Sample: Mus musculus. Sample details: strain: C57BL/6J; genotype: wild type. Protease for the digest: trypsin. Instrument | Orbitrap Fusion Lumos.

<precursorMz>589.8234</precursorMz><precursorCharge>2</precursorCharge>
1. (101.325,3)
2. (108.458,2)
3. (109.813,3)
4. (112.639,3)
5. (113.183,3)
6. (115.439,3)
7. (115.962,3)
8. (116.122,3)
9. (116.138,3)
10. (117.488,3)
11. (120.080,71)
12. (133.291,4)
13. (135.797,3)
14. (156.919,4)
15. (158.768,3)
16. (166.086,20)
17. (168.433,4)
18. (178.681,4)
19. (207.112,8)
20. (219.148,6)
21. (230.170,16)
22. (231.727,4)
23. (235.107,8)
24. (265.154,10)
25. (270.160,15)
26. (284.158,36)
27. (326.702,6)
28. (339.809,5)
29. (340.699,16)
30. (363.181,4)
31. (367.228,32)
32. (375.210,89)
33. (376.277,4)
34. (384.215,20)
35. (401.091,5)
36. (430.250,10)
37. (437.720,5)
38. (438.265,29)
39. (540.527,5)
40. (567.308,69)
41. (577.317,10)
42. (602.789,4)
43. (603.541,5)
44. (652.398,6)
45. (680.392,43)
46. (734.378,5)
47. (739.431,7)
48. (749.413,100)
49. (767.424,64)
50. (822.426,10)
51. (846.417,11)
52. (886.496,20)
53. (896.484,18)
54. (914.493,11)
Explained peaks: 120.080 -> imm. F, 166.086 -> y1, 207.112 -> internal-SF-28, 230.170 -> cleaved tag, 235.107 -> internal-SF, 265.154 -> y2, 340.699 -> b4^2, 367.228 -> b1, 375.210 -> b5-18^2, 384.215 -> b5^2, 438.265 -> b2, 567.308 -> b3, 652.398 -> a4, 680.392 -> b4, 739.431 -> a5, 749.413 -> b5-18, 767.424 -> b5, 886.496 -> a6, 896.484 -> b6-18, 914.493 -> b6
Assignment: (+229.16)-HAELSFVF - confident
Molecular formula: C54[13C]4H84N11[15N]O14 | Mass error: -1.0 ppm | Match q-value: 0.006 | Protein match: Collagen alpha-2(VI) chain (Col6a2, Q02788) | Protein positions: 954-961 | Organism: Mus musculus | Observed mass: 1177.632 Da | Cleavage: one end was not made by the enzyme | Residues the ladder does not order: none